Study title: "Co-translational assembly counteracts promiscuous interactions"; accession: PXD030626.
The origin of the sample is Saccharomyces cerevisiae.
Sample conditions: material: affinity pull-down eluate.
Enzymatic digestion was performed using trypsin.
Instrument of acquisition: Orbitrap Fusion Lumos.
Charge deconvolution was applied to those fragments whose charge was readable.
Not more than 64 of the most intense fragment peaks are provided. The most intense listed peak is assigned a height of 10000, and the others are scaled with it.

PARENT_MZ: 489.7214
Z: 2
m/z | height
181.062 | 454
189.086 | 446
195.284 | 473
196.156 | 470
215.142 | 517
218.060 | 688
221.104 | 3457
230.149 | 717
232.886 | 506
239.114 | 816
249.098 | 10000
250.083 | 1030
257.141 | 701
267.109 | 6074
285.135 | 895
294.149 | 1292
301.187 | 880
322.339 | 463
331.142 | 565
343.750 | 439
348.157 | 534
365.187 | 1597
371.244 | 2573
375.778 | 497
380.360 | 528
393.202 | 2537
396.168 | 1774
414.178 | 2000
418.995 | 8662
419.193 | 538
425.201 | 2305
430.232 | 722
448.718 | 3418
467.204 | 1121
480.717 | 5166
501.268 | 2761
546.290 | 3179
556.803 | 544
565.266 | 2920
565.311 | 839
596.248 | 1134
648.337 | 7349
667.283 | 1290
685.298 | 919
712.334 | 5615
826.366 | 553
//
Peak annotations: 294.149 (y2 +M[Oxidation]K), 365.187 (y3 +A), 565.266 (y5 +AE), 712.334 (y6 +F), 425.201 (y7^2 +H), 267.109 (b2 +EH), 414.178 (b3 +F), 685.298 (b6 +AEA), 230.149 (y2-CH4SO), 301.187 (y3-CH4SO), 348.157 (y3-NH3), 430.232 (y4-CH4SO), 501.268 (y5-CH4SO), 648.337 (y6-CH4SO), 393.202 (y7-CH4SO^2), 249.098 (b2-H2O), 396.168 (b3-H2O), 467.204 (b4-H2O), 596.248 (b5-H2O), 667.283 (b6-H2O), 239.114 (a2), 480.717 (parent-H2O^2), 257.141 (int(HF-CO)), 285.135 (int(HF)), 419.193 (int(FAEA))
Candidate: EHFAEAM[Oxidation]K
Conf.: 0.99
Close rivals: none
PTMs: oxidation on M7
Chemical formula: C42H63N11O14S
Theoretical neutral mass: 977.4277 Da
Matched intensity: 67%
Cleavages seen: 5 of 7
Observed mass: 977.428 Da
Residues whose order the peaks leave open: A4-E5, M7-K8